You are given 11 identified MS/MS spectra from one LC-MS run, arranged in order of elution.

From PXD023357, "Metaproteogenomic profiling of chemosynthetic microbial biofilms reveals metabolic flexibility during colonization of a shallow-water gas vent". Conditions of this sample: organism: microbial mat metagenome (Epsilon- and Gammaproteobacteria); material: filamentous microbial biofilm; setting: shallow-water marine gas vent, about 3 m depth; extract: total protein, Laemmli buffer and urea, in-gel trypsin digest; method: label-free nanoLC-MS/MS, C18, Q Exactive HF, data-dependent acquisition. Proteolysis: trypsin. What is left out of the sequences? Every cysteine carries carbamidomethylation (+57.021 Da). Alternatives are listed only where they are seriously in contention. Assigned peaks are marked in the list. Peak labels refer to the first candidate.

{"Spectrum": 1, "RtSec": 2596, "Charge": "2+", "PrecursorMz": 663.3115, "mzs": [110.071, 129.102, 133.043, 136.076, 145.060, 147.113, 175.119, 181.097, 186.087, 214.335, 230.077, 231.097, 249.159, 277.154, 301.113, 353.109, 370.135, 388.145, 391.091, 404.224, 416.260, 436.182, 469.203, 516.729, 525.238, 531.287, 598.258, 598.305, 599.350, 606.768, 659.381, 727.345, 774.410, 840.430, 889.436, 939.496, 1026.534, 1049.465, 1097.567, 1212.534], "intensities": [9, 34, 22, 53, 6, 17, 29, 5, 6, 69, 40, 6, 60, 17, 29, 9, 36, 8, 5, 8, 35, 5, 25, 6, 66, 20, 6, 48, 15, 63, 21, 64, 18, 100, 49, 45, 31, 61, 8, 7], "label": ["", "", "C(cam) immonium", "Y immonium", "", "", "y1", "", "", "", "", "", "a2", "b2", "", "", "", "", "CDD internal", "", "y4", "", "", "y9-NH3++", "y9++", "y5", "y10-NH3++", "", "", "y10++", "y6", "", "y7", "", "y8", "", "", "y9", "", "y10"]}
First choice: LYCDDKDGAIR
Assignment confidence: 0.99
Modifications: only the fixed ones; Mass error: +0.2 ppm; Measured neutral mass: 1324.608 Da

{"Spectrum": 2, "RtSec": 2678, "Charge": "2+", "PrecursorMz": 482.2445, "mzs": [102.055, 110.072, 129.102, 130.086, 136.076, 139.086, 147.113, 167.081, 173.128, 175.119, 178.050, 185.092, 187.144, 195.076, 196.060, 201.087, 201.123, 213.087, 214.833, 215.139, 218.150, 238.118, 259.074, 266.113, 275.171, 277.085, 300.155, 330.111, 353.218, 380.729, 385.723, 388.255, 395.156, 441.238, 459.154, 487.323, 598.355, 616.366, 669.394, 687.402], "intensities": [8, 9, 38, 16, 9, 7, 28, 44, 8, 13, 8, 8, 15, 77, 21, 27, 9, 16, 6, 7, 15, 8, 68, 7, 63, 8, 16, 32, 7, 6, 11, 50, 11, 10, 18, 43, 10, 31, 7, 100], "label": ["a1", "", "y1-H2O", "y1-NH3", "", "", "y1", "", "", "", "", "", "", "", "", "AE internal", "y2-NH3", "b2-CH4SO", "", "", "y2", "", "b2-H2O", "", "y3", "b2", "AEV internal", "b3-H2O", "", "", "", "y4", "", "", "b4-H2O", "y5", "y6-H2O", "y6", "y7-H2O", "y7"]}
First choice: EM[Oxidation]AEVLGAK
Assignment confidence: 0.99
Modifications: oxidation on M2; Mass error: +0.2 ppm; Measured neutral mass: 962.474 Da

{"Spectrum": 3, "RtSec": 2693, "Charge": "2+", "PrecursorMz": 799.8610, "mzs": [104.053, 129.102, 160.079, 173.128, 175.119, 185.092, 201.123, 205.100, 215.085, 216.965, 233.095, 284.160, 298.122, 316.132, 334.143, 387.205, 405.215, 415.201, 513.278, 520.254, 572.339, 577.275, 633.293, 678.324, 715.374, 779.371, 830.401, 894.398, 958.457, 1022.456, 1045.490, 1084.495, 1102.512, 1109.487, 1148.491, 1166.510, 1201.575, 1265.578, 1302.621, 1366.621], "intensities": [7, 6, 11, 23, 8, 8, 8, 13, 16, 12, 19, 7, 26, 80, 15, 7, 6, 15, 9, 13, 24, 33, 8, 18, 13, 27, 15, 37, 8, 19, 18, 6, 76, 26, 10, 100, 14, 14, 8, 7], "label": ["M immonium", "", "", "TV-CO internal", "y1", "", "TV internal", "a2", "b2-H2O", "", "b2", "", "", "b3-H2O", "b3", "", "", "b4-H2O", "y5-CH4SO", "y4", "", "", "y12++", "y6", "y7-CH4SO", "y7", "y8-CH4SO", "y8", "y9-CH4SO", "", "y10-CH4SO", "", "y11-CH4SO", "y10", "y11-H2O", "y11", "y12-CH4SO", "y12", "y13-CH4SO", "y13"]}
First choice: MTTVGSQDTTGPM[Oxidation]TR
Assignment confidence: 0.99
Modifications: oxidation on M13; Mass error: -0.1 ppm; Measured neutral mass: 1597.707 Da

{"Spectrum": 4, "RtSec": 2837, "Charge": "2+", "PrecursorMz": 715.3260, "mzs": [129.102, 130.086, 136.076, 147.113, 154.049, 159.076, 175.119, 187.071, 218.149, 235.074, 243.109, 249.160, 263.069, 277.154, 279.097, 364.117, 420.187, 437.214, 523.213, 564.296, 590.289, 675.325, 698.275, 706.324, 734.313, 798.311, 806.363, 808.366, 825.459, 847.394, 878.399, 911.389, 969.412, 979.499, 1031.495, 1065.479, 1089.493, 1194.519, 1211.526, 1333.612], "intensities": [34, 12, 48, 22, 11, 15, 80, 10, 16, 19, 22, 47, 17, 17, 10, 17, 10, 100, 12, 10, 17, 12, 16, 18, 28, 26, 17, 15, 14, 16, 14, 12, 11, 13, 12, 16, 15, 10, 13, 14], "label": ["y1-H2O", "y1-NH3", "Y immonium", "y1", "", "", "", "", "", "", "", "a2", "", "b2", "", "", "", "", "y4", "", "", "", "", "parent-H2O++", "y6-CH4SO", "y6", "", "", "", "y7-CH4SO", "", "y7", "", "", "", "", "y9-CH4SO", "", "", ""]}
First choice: LYNQLM[Oxidation]QNM[Oxidation]DK
Assignment confidence: 0.99
Modifications: oxidation on M6 and oxidation on M9; Mass error: -0.2 ppm; Measured neutral mass: 1428.637 Da

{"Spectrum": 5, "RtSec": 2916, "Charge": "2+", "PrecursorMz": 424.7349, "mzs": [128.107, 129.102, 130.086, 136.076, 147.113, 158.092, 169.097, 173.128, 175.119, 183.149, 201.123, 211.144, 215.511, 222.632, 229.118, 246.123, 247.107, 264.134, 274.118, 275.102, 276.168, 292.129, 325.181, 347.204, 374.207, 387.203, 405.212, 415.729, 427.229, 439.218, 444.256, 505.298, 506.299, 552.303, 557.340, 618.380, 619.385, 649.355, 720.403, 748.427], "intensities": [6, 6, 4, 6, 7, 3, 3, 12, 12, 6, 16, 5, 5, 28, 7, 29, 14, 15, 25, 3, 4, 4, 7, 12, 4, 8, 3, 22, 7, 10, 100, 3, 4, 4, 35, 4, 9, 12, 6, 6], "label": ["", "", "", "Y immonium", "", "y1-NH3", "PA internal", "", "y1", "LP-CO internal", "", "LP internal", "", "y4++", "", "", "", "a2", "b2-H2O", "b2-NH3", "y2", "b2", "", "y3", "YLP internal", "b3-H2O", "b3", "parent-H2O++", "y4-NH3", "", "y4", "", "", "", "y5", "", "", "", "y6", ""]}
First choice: QYLPATR
Assignment confidence: 0.99
Modifications: none; Mass error: +0.1 ppm; Measured neutral mass: 847.455 Da

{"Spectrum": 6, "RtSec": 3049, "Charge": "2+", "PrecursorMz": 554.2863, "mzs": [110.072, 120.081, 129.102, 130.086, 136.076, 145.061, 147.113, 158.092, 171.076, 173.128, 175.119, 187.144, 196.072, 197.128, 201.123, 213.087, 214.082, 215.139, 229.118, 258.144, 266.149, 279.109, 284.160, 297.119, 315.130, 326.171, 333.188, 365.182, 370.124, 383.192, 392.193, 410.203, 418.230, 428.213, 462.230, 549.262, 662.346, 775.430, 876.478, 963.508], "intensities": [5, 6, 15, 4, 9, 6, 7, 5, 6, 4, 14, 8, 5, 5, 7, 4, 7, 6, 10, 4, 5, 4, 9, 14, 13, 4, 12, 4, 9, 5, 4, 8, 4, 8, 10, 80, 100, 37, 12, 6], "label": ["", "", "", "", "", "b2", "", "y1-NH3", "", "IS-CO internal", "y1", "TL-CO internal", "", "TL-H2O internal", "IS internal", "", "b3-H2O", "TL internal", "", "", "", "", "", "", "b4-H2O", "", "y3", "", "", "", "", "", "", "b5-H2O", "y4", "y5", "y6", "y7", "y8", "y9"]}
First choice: GSSTLISESAR
Assignment confidence: 0.99
Modifications: none; Mass error: +1.2 ppm; Measured neutral mass: 1106.558 Da

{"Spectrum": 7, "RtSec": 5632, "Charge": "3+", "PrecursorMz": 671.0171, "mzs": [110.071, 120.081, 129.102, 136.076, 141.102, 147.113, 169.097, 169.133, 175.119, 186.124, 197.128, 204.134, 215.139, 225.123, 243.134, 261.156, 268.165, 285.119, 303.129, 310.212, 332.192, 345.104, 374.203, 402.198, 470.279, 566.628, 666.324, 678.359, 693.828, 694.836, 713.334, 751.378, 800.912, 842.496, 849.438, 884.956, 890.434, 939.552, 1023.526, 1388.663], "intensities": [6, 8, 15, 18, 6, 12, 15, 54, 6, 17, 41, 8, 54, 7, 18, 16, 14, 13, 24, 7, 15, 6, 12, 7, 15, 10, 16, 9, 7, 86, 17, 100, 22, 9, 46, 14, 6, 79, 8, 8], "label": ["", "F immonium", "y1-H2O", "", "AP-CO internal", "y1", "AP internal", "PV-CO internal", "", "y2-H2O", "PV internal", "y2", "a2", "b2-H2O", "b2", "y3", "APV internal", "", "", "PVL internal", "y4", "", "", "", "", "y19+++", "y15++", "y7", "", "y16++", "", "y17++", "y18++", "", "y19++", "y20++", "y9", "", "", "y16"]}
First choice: EIAPVLGGGGGGRPDFAQAGGK
Assignment confidence: 0.99
Modifications: none; Mass error: +0.6 ppm; Measured neutral mass: 2010.029 Da

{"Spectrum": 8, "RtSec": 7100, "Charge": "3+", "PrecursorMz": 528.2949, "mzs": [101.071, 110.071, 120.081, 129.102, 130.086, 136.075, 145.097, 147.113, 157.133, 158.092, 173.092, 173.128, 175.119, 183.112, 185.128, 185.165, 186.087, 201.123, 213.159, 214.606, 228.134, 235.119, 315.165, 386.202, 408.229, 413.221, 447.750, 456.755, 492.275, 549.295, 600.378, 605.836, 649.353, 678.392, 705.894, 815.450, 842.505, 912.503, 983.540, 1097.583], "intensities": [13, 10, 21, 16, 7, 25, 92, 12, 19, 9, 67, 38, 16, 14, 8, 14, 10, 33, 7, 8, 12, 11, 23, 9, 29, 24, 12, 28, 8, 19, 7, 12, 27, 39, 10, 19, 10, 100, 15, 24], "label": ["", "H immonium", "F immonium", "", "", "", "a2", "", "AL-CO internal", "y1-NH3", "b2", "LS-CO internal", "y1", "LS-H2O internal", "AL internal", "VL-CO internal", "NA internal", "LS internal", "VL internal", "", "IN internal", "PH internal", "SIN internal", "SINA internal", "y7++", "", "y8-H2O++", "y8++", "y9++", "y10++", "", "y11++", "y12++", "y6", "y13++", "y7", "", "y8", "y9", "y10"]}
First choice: TALSINAPHGFVLSR
Assignment confidence: 0.99
Modifications: none; Mass error: +0.1 ppm; Measured neutral mass: 1581.863 Da

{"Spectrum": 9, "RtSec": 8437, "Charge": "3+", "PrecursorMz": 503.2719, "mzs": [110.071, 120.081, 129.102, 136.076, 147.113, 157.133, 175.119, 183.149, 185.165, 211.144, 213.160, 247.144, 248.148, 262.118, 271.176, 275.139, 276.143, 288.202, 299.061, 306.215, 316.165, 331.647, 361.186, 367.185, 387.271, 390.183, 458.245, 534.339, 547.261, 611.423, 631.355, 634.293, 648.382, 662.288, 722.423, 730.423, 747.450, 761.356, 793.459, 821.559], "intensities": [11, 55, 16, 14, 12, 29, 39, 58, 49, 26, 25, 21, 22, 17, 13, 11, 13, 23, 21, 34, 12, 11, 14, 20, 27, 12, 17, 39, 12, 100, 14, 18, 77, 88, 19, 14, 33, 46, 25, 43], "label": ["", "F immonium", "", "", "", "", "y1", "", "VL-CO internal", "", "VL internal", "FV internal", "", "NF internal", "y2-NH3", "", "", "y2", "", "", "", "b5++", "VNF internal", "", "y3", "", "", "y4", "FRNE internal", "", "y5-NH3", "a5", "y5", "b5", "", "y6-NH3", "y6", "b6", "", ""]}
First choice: DFRNEVVNFVLR
Assignment confidence: 0.99
Modifications: none; Mass error: -0.3 ppm; Measured neutral mass: 1506.794 Da

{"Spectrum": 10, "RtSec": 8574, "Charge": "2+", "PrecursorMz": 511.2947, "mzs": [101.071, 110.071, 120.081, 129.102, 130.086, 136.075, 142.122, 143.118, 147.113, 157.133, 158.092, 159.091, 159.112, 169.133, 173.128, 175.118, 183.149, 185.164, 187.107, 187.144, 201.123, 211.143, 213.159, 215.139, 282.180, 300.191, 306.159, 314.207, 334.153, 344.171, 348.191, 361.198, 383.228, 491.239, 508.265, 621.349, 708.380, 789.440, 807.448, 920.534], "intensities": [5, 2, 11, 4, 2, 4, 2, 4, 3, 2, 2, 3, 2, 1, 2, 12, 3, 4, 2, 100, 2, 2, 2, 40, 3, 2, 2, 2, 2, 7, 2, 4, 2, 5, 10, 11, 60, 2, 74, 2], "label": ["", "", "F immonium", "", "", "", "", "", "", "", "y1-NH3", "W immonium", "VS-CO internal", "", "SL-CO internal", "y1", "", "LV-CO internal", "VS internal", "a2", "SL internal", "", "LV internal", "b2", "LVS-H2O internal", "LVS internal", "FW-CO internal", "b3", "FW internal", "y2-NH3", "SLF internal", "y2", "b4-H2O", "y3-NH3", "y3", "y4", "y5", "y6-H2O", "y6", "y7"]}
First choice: TLVSLFWR
Assignment confidence: 0.99
Modifications: none; Mass error: -0.8 ppm; Measured neutral mass: 1020.575 Da

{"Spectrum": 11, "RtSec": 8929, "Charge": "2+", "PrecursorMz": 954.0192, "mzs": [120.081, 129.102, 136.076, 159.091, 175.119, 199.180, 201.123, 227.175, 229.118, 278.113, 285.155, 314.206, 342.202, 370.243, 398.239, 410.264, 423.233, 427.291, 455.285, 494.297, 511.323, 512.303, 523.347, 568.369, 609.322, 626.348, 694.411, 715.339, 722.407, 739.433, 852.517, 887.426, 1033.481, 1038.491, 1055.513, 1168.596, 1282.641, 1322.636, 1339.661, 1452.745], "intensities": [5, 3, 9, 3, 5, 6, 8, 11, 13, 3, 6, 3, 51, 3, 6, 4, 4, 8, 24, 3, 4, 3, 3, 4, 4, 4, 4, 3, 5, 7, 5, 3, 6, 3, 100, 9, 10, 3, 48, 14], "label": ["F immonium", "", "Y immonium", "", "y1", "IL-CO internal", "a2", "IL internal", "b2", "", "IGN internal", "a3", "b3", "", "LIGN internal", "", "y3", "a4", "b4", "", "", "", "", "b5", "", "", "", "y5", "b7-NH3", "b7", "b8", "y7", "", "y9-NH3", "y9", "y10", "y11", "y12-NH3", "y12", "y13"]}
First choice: IDILIGNIPATAYETFR
Assignment confidence: 0.99
Modifications: none; Mass error: +2.0 ppm; Measured neutral mass: 1906.024 Da